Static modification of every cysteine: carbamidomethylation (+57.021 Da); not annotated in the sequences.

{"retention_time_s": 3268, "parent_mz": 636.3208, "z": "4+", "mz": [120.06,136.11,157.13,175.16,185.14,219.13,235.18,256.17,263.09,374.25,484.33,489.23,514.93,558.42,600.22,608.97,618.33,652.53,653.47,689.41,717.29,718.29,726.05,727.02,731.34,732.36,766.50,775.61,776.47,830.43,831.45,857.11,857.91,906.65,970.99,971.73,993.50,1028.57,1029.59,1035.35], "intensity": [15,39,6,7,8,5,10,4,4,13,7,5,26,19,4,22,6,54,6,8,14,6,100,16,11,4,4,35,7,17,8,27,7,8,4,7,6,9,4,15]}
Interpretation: IAAAM[+15.9949]GAEVYVFSTSPNKAEDAKR, probability 99%
Mods: oxidation on M5
Chemical formula: C110H176N30O37S
Precursor error: +0.3 ppm
Bonds covered: 17 of 23
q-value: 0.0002
Measured neutral mass: 2541.254 Da
Assigned peaks:
  175.16 y1
  374.25 y3
  489.23 y4
  618.33 y5
  689.41 y6
  1028.57 y9
  514.93 y9(2+)
  558.42 y10(2+)
  608.97 y11(2+)
  652.53 y12(2+)
  726.05 y13(2+)
  484.33 y13(3+)
  775.61 y14(2+)
  857.11 y15(2+)
  906.65 y16(2+)
  970.99 y17(2+)
  1035.35 y19(2+)
  185.14 b2
  256.17 b3
  731.34 b8
  830.43 b9
  993.50 b10
  766.50 y14-H2O(2+)
  717.29 y13-NH3(2+) or y13-H2O(2+)
  120.06 Imm-F
  136.11 Imm-Y
  732.36 b8+i
  831.45 b9+i
  1029.59 y9+i

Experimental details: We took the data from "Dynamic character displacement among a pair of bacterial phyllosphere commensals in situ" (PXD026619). Species listed for the study: Rhizobium sp. Leaf68 and Sphingomonas sp. Leaf257. Two leaf commensal bacteria, Sphingomonas Leaf257 and Rhizobium Leaf68, were recovered from Arabidopsis phyllosphere after mono- or co-colonization and their proteomes compared. Growth on agar served as a reference to in planta conditions. The aim was to test whether co-occurrence shifts proteome allocation. The digest was prepared with trypsin. How were the spectra acquired? On Orbitrap Fusion, using HCD. Fragments were measured at unit resolution, so match them within 0.5 m/z.